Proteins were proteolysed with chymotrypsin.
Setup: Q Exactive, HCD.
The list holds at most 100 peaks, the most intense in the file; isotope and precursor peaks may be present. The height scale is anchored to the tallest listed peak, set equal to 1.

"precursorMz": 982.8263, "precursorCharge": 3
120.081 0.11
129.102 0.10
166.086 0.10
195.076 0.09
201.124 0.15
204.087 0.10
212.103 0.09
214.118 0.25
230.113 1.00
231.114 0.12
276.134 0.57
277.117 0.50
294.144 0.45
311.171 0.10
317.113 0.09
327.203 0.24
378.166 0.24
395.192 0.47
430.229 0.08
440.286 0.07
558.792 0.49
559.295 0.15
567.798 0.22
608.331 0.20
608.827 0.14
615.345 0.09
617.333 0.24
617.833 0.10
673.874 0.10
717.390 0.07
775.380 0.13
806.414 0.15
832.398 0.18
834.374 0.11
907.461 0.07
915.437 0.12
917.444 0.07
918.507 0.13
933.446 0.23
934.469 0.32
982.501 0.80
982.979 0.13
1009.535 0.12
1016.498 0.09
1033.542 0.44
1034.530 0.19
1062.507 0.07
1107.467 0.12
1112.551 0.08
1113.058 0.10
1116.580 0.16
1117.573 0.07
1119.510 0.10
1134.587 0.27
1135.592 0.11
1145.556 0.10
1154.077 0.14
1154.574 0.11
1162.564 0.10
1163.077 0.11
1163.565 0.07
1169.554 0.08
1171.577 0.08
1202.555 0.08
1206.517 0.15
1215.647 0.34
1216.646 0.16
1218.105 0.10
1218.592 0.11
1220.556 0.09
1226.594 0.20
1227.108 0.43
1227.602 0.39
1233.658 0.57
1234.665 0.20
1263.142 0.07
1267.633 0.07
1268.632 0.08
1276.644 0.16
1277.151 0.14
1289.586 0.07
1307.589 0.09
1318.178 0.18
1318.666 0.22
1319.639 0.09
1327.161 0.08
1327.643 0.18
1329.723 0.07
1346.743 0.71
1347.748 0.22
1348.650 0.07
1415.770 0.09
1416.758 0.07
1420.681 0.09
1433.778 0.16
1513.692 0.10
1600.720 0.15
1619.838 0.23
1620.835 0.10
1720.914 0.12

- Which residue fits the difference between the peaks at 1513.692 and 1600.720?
  The separation is 87.028, consistent with serine (S) at residue mass 87.032.

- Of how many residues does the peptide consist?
  27 amino acid residues.

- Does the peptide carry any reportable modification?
  Yes, specifically carbamidomethylation on C18.

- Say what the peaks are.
  166.09 [y1 +F]; 294.14 [y2 +Q]; 395.19 [y3 +T]; 1009.54 [y9]; 1169.55 [y10 +C(cam)]; 1513.69 [y14]; 1600.72 [y15 +S]; 214.12 [b2 +VN]; 327.20 [b3 +L]; 440.29 [b4 +I]; 806.41 [b7 +DNH]; 934.47 [b8 +Q]; 1033.54 [b9 +V]; 1134.59 [b10 +T]; 567.80 [b10++]; 1233.66 [b11 +V]; 617.33 [b11++]; 1346.74 [b12 +I]; 673.87 [b12++]; 1433.78 [b13 +S]; 717.39 [b13++]; 1619.84 [b15 +GE]; 1112.55 [b21++]; 1227.11 [b23++ +TQ]; 1276.64 [b24++ +V]; 1327.16 [b25++ +T]; 276.13 [y2-H2O]; 277.12 [y2-NH3]; 378.17 [y3-NH3]; 1062.51 [y20-NH3++]; 917.44 [b8-NH3]; 1116.58 [b10-H2O]; 558.79 [b10-H2O++]; 1215.65 [b11-H2O]; 608.33 [b11-H2O++]; 1329.72 [b12-NH3]; 1415.77 [b13-H2O]; 1154.08 [b22-H2O++]; 1218.11 [b23-H2O++]; 1267.63 [b24-H2O++]; 201.12 [VT internal]; 212.10 [TQ-H2O internal]; 230.11 [TQ internal]; 430.23 [TTQV internal]; 120.08 [Imm-F]; 559.30 [b10-H2O++ M+1]; 608.83 [b11-H2O++ M+1]; 617.83 [b11++ M+1]; 1113.06 [b21++ M+1]; 1135.59 [b10 M+1]; 1154.57 [b22-H2O++ M+1]; 1216.65 [b11-H2O M+1]; 1227.60 [b23++ M+1]; 1234.67 [b11 M+1]; 1277.15 [b24++ M+1]; 1347.75 [b12 M+1]; 1620.84 [b15 M+1]

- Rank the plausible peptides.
  VNLIDNHQVTVISGETGC(cam)GKTTQVTQF
How sure: 0.99

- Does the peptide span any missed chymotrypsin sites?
  After L3; 1 in total.

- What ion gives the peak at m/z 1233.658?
  mz=1233.658; ion=b11; description=the first 11 residues (VNLIDNHQVTV), charge 1+

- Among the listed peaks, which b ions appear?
  b2, b3, b4, b7, b8, b9, b10, b11, b12, b13, b15, b21, b23, b24 and b25.